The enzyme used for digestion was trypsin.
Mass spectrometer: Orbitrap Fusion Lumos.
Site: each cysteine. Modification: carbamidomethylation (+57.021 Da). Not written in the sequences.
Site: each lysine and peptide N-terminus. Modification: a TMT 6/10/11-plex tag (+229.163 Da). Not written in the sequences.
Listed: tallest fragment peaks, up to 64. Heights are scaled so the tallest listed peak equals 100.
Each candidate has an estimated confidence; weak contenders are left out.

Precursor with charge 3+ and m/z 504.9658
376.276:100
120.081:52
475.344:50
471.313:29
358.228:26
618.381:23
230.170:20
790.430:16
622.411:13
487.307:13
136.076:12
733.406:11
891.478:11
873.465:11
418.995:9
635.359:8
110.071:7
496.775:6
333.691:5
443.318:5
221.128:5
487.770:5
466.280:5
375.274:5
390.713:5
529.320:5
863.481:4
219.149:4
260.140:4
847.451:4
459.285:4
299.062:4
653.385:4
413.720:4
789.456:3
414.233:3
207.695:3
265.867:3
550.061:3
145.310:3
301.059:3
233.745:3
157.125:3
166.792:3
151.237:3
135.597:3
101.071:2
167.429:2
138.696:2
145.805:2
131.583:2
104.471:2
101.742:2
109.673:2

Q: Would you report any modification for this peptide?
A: Yes. Reportable: deamidation on N4.

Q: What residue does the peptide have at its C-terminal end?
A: Lysine [K].

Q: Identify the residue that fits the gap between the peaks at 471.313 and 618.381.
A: The spacing comes out at 147.068. That corresponds to phenylalanine (F), residue mass 147.068.

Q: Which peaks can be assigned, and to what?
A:
* 376.276 = y1
* 475.344 = y2
* 622.411 = y3
* 358.228 = b1
* 471.313 = b2
* 618.381 = b3
* 733.406 = b4
* 790.430 = b5
* 891.478 = b6
* 873.465 = b6-18
* 443.318 = a2
* 863.481 = a6
* 101.071 = Q immonium
* 120.081 = F immonium
* 230.170 = intact tag

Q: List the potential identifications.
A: QIFN[Deamidated]GTFVK, 0.99

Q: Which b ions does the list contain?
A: b1, b2, b3, b4, b5 and b6.